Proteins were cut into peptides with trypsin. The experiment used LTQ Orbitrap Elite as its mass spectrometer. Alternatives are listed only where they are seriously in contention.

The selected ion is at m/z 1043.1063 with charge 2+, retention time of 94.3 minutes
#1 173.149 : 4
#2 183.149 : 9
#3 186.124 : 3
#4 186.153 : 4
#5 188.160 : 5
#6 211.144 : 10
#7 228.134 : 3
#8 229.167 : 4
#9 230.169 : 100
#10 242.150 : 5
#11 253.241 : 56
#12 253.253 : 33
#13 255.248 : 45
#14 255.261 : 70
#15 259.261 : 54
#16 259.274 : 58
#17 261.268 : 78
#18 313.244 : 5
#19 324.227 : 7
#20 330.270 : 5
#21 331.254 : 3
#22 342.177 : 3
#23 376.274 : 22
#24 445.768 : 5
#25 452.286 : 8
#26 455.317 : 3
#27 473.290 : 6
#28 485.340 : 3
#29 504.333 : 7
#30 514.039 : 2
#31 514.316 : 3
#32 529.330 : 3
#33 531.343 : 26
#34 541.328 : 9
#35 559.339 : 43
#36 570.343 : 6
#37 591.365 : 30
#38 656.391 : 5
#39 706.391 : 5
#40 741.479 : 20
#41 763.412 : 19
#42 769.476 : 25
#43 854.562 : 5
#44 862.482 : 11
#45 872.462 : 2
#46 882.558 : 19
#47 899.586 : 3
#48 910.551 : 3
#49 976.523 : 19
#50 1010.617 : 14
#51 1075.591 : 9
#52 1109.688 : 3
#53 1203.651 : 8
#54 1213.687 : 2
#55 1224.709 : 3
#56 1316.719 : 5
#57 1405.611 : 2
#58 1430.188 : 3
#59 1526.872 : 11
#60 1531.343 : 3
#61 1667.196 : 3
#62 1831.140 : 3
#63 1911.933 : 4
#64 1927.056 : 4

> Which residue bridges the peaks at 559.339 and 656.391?
Here the gap is 97.052, a match for proline (P) with its residue mass of 97.053.

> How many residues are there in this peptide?
The peptide is 15 residues long.

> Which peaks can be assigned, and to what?
y1 = 376.27 | y2 = 504.33 | y3 = 591.37 | y4 = 706.39 | y5 = 763.41 | y6 = 862.48 | y7 = 976.52 | y8 = 1075.59 | y9 = 1203.65 | y12 = 1526.87 | b3 = 559.34 | b4 = 656.39 | b5 = 769.48 | b6 = 882.56 | b7 = 1010.62 | b8 = 1109.69 | b3-H2O = 541.33 | a3 = 531.34 | a5 = 741.48 | a6 = 854.56 | PII internal = 324.23 | QVN internal = 342.18 | PIIQ internal = 452.29 | intact tag = 230.17

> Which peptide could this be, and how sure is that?
NSK[TMT6plex]PIIQVNVGDSQK[TMT6plex] (prob. 99%)